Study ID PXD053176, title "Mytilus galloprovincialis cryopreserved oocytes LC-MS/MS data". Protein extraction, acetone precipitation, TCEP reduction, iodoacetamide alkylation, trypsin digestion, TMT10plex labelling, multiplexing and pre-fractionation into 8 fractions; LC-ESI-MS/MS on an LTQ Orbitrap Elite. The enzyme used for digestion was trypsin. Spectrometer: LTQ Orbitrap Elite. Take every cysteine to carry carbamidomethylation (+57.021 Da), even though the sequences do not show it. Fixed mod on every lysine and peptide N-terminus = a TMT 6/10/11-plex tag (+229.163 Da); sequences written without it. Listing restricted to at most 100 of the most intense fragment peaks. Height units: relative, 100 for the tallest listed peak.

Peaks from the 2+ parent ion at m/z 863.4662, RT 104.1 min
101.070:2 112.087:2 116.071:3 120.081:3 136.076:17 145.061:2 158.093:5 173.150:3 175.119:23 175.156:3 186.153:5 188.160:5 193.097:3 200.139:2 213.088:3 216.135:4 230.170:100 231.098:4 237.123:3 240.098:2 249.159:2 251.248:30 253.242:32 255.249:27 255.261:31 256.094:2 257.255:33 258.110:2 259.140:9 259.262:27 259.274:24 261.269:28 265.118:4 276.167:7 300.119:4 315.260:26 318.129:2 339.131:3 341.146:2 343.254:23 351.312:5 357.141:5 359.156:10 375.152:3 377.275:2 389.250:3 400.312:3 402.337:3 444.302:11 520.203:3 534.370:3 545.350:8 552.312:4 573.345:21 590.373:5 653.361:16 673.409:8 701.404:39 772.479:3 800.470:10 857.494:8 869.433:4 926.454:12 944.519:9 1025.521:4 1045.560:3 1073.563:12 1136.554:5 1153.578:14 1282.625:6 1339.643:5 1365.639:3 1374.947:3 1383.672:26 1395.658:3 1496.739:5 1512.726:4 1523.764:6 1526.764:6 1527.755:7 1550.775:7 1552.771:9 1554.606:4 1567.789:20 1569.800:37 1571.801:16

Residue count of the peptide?
The peptide is 13 residues long.

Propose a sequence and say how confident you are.
ITEQVGSETYITR [99%]

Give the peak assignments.
mz,ion
230.17,cleaved tag
701.40,b4+
315.26,a1+
1383.67,y12+
175.12,y1+
343.25,b1+
573.35,b3+
136.08,imm Y
653.36,y5+
1153.58,y10+
1073.56,b8+
926.45,y8+
444.30,b2+
359.16,internal TEQ
800.47,b5+
944.52,b7+
259.14,y2-NH3+
673.41,a4+
857.49,b6+
545.35,a3+
276.17,y2+
1282.63,y11+
158.09,y1-NH3+
1136.55,y10-NH3+
552.31,y4+
300.12,internal SET-H2O
1025.52,y9+
869.43,y7+
389.25,y3+
772.48,a5+
375.15,internal GSET
318.13,internal SET
101.07,imm Q
112.09,imm R-NH3
341.15,internal TEQ-H2O

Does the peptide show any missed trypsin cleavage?
No missed cleavages.

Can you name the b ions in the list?
b1, b2, b3, b4, b5, b6, b7 and b8.

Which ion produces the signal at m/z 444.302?
The ion observed at m/z 444.302 is b2+. It represents the first 2 residues (IT), charge 1+.

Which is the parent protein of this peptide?
Protein sleepless (MGAL_10B070856, A0A8B6EGK1), residues 57 to 69.